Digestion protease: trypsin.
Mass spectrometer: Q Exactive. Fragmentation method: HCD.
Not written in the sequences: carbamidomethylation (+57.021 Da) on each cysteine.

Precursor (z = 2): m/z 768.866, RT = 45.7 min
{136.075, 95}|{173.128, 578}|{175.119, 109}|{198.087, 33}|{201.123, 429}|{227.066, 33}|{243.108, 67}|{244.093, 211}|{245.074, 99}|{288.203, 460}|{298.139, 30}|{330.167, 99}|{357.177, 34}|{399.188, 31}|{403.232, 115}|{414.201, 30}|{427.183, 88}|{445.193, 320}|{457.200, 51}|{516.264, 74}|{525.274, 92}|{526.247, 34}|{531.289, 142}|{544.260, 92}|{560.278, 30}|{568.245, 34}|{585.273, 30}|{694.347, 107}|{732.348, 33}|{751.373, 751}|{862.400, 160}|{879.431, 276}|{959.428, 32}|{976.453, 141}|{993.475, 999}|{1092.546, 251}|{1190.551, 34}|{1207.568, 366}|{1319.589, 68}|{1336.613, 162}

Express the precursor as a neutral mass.
1535.717 Da, where the mass equals 2 times (m/z − 1.00728).

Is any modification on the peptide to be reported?
No, none to report.

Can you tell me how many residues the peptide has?
13 residues.

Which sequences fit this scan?
- SLEDVNQGYQDLR | confident, 99%

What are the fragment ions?
136.075 immonium Y
173.128 a2
175.119 y1
201.123 b2
227.066 internal ED-H2O
243.108 internal NQ
244.093 internal QD
245.074 internal ED
288.203 y2
330.167 b3
357.177 internal QDL
403.232 y3
427.183 b4-H2O
445.193 b4
457.200 internal DVNQ
516.264 a5
526.247 b5-H2O
531.289 y4
544.260 b5
694.347 y5
751.373 y6
862.400 y7-NH3
879.431 y7
976.453 y8-NH3
993.475 y8
1092.546 y9
1190.551 y10-NH3
1207.568 y10
1319.589 y11-NH3
1336.613 y11

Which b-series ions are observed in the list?
b2, b3, b4 and b5.

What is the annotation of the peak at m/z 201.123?
mz=201.123; ion=b2; description=the first 2 residues (SL), charge 1+

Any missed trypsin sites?
No missed cleavages.

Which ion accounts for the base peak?
mz=993.475; ion=y8; description=the last 8 residues (NQGYQDLR), charge 1+